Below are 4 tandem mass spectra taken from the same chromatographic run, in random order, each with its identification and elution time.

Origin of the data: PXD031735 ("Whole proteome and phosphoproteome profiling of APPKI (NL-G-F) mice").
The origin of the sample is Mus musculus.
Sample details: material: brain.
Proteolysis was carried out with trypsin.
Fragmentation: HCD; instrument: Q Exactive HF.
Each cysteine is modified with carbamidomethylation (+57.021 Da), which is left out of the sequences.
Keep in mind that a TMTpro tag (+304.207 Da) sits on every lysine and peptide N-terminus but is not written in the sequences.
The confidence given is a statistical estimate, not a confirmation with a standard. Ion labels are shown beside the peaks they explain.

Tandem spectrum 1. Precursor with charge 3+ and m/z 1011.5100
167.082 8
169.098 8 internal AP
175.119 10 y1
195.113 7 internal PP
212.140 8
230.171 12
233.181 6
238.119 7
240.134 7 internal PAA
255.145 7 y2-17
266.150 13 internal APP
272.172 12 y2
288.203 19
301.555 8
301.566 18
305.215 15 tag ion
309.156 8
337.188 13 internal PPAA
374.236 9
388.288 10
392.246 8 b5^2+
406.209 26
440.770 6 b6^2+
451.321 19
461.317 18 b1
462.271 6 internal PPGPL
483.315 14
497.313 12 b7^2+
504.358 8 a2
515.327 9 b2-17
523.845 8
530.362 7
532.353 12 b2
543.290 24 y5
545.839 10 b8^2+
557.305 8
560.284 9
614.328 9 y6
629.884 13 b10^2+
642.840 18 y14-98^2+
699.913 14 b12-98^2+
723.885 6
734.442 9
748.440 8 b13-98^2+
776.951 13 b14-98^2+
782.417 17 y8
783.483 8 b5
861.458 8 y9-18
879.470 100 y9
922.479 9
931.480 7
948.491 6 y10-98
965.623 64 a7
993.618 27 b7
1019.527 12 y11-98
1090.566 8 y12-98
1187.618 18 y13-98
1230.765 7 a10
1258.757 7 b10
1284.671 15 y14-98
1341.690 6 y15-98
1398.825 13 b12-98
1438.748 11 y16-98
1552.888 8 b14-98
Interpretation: RAPPGPLPPAAS(+79.97)PGPPAAS(+79.97)PPAAPSSPR
Probability: 99%
Elution time: 69.3 minutes

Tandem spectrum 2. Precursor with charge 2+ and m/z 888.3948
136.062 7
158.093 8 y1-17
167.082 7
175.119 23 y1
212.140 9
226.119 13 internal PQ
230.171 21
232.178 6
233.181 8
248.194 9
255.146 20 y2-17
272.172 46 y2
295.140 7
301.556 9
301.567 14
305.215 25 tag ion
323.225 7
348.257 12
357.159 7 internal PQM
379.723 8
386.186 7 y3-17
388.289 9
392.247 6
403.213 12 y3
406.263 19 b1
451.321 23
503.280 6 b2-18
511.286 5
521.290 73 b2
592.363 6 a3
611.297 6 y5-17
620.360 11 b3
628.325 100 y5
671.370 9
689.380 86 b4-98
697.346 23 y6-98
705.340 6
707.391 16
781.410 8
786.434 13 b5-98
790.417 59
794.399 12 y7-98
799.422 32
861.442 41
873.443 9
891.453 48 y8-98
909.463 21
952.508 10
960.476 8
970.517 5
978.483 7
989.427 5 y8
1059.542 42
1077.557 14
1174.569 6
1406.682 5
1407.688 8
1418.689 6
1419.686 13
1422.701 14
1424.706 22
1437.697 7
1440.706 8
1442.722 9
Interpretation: TDVS(+79.97)PPS(+79.97)PQMPR
Probability: 99%
Elution time: 59.7 minutes

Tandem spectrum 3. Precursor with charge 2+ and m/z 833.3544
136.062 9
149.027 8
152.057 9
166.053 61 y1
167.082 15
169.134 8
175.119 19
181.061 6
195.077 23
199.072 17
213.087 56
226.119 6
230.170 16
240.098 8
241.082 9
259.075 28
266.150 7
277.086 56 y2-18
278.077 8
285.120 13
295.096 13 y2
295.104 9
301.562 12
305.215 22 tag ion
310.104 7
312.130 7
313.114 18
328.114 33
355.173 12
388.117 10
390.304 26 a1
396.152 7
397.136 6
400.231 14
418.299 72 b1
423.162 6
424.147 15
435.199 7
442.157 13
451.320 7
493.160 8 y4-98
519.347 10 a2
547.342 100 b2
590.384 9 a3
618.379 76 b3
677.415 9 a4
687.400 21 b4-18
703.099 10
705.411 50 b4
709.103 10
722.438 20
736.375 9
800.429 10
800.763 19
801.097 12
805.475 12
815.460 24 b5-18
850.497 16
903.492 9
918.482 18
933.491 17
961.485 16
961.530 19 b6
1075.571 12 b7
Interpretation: LEASQQNS(+79.97)EEM(+15.99)
Probability: 99%
Elution time: 27.5 minutes

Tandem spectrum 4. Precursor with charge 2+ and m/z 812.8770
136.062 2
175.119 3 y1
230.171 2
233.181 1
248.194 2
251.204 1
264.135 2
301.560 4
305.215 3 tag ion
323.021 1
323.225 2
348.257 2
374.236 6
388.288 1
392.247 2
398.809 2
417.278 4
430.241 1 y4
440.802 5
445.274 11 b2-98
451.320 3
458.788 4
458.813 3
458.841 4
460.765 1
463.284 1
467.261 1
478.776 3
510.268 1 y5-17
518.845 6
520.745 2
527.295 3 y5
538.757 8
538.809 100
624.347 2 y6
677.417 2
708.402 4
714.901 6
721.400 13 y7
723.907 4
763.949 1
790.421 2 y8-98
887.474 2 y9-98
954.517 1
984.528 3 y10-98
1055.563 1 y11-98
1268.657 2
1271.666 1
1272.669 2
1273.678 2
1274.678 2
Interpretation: S(+79.97)APPS(+79.97)PPPPGTR
Probability: 99%
Elution time: 21.9 minutes